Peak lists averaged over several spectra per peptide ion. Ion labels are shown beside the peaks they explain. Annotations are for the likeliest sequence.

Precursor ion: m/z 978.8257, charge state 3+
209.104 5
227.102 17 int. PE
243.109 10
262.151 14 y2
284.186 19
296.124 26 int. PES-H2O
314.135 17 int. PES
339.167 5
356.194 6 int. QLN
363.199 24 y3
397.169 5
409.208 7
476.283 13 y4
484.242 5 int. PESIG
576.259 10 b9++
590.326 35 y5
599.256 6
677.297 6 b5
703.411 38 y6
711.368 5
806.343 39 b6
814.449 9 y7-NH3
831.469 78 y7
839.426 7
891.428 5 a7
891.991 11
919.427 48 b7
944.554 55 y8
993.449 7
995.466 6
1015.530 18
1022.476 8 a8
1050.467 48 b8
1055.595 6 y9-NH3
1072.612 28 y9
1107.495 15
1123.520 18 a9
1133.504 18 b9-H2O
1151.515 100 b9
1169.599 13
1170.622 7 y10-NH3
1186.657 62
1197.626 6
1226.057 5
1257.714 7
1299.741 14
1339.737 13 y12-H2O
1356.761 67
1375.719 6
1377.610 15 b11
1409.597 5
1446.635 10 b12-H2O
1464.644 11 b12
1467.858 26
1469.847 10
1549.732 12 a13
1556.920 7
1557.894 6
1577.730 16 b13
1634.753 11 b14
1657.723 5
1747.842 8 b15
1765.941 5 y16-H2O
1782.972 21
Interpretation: NRENYEIMTPESIGLN[+0.9840]QIQLNLTSR (prob. 0.99)
Formula: C124H204N36O44S | Intensity explained: 67% | Protein match: 2-isopropylmalate synthase (leuA, P09151) | Organism: Escherichia coli | Residues the ladder does not order: N1-Y5, P10-E11, S24-R25

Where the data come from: The material is from Escherichia coli. Peptides were fragmented with HCD.